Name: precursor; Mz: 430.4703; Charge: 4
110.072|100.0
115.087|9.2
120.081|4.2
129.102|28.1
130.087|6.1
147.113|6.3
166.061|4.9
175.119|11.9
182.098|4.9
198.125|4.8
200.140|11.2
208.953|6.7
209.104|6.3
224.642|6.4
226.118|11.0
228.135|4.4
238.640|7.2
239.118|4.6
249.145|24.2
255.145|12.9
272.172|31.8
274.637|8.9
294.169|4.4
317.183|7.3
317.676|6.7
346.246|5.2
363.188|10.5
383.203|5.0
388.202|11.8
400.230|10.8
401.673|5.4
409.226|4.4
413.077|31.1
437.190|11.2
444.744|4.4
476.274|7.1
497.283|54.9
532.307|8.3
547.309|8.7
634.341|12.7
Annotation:
| m/z | ion |
|---|---|
| 110.072 | H immonium |
| 497.283 | y(4) |
| 272.172 | y(2) |
| 249.145 | y(4)^2+ |
| 255.145 | y(2)-NH3 |
| 634.341 | y(5) |
| 175.119 | y(1) |
| 388.202 | b(7)-H3PO4^2+ |
| 437.190 | b(7)^2+ |
| 200.140 | internal LN-CO |
| 226.118 | internal PQ |
| 400.230 | y(3) |
| 274.637 | b(5)-H3PO4^2+ |
| 317.676 | y(5)^2+ |
| 209.104 | b(2) |
| 383.203 | y(3)-NH3 |
| 198.125 | internal PQ-CO |
| 228.135 | internal LN |
| 444.744 | b(8)-H3PO4^2+ |
| 294.169 | internal HR |
Peptide: AHRNS(+79.97)LNLVHPQPR - 0.99
Chemical formula: C70H116N27O22P
Backbone bonds with an ion: 7 of 13
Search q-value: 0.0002
Protein: Dim2-associated protein 1 (dap-1, V5IMT0)
Protein positions: 1580-1593
Measured neutral mass: 1717.852 Da
Order not shown by the fragments: A1-H2, R3-N7, L8-V9

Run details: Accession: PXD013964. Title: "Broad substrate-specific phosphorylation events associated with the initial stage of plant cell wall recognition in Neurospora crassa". Organism(s): Neurospora crassa. Sample details: strain: FGSC 2489; genotype: wild type; medium: Vogel's salts, pre-grown on 2% sucrose; treatment: D-galacturonic acid + L-rhamnose; dose: 1 mM each; time: 2 minute; extract: IMAC phosphopeptide enrichment. Digestion: trypsin. Data were collected on Q Exactive.